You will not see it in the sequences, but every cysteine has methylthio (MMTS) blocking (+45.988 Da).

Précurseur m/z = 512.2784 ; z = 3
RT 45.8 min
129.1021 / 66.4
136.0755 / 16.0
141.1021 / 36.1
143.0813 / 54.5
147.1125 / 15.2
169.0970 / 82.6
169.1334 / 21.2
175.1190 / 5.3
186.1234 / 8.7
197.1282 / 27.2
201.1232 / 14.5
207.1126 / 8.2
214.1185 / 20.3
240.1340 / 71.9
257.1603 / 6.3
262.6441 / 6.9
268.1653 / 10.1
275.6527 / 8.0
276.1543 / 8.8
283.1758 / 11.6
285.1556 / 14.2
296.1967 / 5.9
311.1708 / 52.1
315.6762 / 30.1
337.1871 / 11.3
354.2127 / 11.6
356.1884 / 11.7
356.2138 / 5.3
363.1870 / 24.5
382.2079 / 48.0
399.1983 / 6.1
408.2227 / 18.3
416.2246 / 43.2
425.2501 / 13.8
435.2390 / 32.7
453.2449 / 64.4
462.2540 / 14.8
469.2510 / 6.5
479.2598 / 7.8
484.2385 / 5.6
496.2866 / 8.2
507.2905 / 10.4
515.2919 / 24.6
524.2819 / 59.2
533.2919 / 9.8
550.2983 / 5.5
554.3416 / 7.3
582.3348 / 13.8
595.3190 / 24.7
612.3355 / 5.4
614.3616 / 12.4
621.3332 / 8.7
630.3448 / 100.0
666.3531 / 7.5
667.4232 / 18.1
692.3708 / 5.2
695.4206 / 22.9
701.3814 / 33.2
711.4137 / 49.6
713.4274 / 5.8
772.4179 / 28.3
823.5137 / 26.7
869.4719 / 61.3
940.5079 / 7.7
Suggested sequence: AAAPAAAAAPAAPAVSEK
How sure: 0.99
Monoisotopic mass: 1533.8151 Da
Mass error: -1.1 ppm
Share of listed intensity explained: 73%
Cleavages seen: 16 of 17
Protein match: CRAL-TRIO domain-containing protein (AXG93_725s1210, A0A176WGG7)
Protein's organism: Marchantia polymorpha
Precursor neutral mass: 1533.813 Da
Explained peaks: {"y1": 147.1125, "y2": 276.1543, "y3": 363.1870, "y4": 462.2540, "y5": 533.2919, "y6": 630.3448, "y6 2+": 315.6762, "y7": 701.3814, "y8": 772.4179, "y9": 869.4719, "y9 2+": 435.2390, "y10": 940.5079, "b2": 143.0813, "b3": 214.1185, "b4": 311.1708, "b5": 382.2079, "b6": 453.2449, "b7": 524.2819, "b8": 595.3190, "b9": 666.3531, "y1-H2O": 129.1021, "y6-H2O": 612.3355, "a3": 186.1234, "a4": 283.1758, "a5": 354.2127, "a6": 425.2501, "a7": 496.2866, "int. AP-CO": 141.1021, "int. AP": 169.0970, "int. AAP": 240.1340, "int. PAV": 268.1653, "int. AAAA": 285.1556, "int. PAAP": 337.1871, "int. PAAPA": 408.2227, "int. PAVSE": 484.2385, "int. PAAPAV": 507.2905}

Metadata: The sample was obtained from Marchantia polymorpha. Enzymatic digestion was performed using trypsin. The fragmentation method was HCD, and the measurements were made on Orbitrap Exploris 480.